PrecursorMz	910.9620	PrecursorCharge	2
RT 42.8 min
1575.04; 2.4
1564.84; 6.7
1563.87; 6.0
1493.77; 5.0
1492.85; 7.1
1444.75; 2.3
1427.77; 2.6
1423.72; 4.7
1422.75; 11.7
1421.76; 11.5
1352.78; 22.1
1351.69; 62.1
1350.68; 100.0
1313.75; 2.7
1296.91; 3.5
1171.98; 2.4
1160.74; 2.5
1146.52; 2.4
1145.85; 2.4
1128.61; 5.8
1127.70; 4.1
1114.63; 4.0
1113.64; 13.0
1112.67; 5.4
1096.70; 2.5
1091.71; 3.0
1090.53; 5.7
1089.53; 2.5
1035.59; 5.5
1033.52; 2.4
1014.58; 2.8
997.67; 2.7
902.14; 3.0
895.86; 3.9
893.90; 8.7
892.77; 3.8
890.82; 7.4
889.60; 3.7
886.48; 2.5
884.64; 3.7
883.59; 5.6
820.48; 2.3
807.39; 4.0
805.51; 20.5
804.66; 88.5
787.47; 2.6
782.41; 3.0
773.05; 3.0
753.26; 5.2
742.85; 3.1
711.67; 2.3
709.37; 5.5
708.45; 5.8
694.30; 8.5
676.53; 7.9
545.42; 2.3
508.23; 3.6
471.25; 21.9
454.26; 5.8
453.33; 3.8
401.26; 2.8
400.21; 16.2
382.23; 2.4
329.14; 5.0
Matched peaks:
  508.23 y4+
  694.30 y5+
  807.39 y6+
  1035.59 y8+
  1350.68 y11+
  1421.76 y12+
  1492.85 y13+
  1563.87 y14+
  782.41 y14++
  329.14 b3+
  400.21 b4+
  471.25 b5+
  1014.58 b10+
  1127.70 b11+
  1313.75 b12+
  1444.75 b13+
  1089.53 y9-NH3+
  382.23 b4-H2O+
  453.33 b5-H2O+
  454.26 b5-NH3+
  883.59 b9-H2O+
  902.14 p-H2O++
  401.26 b4+ M+1
  884.64 b9-H2O+ M+1
  1351.69 y11+ M+1
  1422.75 y12+ M+1
  1493.77 y13+ M+1
  1564.84 y14+ M+1
ID: [Carbamidomethyl]-SLAAAPFADILWMETK - 65%
Measured neutral mass: 1819.909 Da

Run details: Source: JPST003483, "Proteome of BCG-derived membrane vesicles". Species sampled: Mycobacterium tuberculosis variant bovis BCG. Vesicle proteins (10 µg) separated by 12% SDS-PAGE, Coomassie stained, 4 gel pieces per lane excised, reduced, alkylated, trypsin in-gel digested; nanoLC-MS/MS on Orbitrap Velos Pro with Advance UHPLC. Sample conditions: strain: BCG; material: membrane vesicles; extract: SDS-PAGE in-gel tryptic digest. Digestion was done with trypsin. The data come from LTQ Orbitrap Velos Pro. Fragment tolerance: 0.5 m/z.